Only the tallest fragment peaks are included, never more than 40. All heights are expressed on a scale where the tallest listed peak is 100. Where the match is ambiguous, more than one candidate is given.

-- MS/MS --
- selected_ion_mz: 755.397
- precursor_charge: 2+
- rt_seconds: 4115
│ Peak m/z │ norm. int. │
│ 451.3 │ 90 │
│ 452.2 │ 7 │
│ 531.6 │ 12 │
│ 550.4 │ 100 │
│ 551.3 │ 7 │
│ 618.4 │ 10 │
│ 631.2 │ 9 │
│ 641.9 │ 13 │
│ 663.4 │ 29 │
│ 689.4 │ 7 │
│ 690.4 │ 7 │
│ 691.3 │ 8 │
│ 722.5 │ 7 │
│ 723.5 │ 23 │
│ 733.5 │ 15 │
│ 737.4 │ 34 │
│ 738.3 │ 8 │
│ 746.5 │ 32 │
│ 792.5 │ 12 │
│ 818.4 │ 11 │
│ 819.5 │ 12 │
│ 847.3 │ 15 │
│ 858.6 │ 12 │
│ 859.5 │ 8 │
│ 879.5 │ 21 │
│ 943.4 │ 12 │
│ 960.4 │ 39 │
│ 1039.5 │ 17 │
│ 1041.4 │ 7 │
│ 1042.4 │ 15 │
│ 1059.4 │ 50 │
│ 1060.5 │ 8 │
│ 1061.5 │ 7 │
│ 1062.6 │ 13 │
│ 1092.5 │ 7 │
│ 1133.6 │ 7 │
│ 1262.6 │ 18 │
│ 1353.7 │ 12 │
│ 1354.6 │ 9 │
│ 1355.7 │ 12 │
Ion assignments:
* 451.3 = y1
* 550.4 = y2
* 663.4 = y3
* 792.5 = y4
* 879.5 = y5
* 1039.5 = y6
* 641.9 = y8++
* 631.2 = b5
* 847.3 = b7
* 960.4 = b8
* 1059.4 = b9
* 689.4 = y9-H2O++
* 943.4 = b8-NH3
* 1041.4 = b9-H2O
* 1042.4 = b9-NH3
* 746.5 = precursor-H2O++
* 452.2 = y1 iso1
* 551.3 = y2 iso1
* 1060.5 = b9 iso1
Candidates: {"NIDQC[+57.0215]SEIVK[+304.2071]": "99%"}
Mods: carbamidomethylation on C5 and a TMTpro tag on K10; Formula: C57[13C]7H109N15[15N]2O22S; Precursor neutral mass: 1508.779 Da; Order not shown by the fragments: N1-I2, D3-Q4

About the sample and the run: Source organism: Homo sapiens. Conditions of this sample: strain: HEK293; material: streptavidin pulldown of cell lysate; extract: biotinylated proteins (BASU proximity labelling, streptavidin enrichment); mixed conditions: ZIKV sfRNA-BoxB or control RNA motif, Zika virus or mock infection. Digestion of the proteins employed trypsin. Run on Q Exactive HF, fragmented with CID. Fragment masses are of low resolution, good to about 0.5 m/z.